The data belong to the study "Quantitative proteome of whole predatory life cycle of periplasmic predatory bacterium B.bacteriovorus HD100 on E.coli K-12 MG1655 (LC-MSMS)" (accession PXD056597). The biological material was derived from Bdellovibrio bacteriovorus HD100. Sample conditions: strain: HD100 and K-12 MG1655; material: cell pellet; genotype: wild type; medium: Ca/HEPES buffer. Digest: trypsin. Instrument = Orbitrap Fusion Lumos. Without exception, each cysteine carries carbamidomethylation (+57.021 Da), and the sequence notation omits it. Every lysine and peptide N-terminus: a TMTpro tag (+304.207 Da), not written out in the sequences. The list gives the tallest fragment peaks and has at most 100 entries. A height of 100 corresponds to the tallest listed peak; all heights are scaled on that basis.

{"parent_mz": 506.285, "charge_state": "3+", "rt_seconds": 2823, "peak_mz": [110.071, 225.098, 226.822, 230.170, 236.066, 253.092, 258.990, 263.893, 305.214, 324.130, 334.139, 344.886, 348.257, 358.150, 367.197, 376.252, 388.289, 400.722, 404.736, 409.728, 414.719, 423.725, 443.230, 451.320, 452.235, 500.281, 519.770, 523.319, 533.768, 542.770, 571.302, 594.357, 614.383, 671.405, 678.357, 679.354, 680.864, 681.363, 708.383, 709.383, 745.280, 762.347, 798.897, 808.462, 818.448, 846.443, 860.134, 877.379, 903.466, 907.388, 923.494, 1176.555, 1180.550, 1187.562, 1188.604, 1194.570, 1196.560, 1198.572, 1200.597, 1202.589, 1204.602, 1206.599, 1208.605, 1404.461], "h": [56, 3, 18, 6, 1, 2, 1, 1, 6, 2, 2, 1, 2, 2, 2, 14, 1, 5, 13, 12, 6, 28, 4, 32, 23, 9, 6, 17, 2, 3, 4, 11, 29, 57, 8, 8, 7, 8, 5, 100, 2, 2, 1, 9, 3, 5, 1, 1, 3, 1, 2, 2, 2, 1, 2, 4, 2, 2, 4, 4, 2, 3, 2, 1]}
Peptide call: AFADHGYK [0.99]
Formula: C58[13C]14H107N13[15N]4O18
Intensity explained: 77%
Bond coverage: 7 of 7
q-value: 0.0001
Protein: Biosynthetic arginine decarboxylase (speA, Q6MQU4)
Location: 111-118
Organism: Bdellovibrio bacteriovorus
Measured neutral mass: 1515.833 Da
Residues whose order the peaks leave open: none
Assigned peaks:
- 110.07: imm(H)
- 225.10: DH-CO internal
- 253.09: DH internal
- 305.21: tag ion
- 324.13: ADH internal
- 334.14: FAD internal
- 348.26: a1
- 358.15: HGY internal
- 376.25: b1
- 404.74: y4²⁺
- 414.72: b5-H2O²⁺
- 423.73: b5²⁺
- 443.23: b6-H2O²⁺
- 451.32: y1
- 452.24: b6²⁺
- 500.28: prec-H2O³⁺
- 523.32: b2
- 533.77: b7²⁺
- 571.30: y7²⁺
- 594.36: b3
- 614.38: y2
- 671.41: y3
- 709.38: b4
- 808.46: y4
- 818.45: a5
- 846.44: b5
- 903.47: b6
- 923.49: y5